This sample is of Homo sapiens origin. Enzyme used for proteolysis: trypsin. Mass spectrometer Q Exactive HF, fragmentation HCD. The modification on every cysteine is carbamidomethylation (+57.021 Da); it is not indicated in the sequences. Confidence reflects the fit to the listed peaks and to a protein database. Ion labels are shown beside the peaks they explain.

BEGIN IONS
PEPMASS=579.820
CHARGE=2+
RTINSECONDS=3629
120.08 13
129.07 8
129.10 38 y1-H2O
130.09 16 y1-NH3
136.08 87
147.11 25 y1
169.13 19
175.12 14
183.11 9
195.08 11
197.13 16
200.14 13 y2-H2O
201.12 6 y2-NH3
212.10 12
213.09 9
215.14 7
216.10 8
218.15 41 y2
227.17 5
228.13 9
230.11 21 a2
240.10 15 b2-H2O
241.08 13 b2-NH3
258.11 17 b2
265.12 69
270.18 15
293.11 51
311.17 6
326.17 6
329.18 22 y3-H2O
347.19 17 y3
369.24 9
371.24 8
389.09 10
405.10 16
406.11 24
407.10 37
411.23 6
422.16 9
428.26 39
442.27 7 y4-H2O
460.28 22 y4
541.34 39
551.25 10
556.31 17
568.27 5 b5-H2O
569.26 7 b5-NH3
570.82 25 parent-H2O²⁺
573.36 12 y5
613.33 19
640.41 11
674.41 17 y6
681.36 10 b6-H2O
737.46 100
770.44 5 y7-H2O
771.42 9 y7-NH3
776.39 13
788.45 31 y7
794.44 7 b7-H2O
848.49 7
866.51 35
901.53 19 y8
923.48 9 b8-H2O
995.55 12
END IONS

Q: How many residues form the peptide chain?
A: Its length is 10 residues.

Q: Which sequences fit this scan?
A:
1. QEINTLLEAK	99%

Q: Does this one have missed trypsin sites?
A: None.

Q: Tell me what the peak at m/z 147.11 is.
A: m/z 147.11 = y1; the last residue (K), charge 1+.

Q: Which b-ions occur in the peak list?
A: b2.

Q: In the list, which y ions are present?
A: y1, y2, y3, y4, y5, y6, y7 and y8.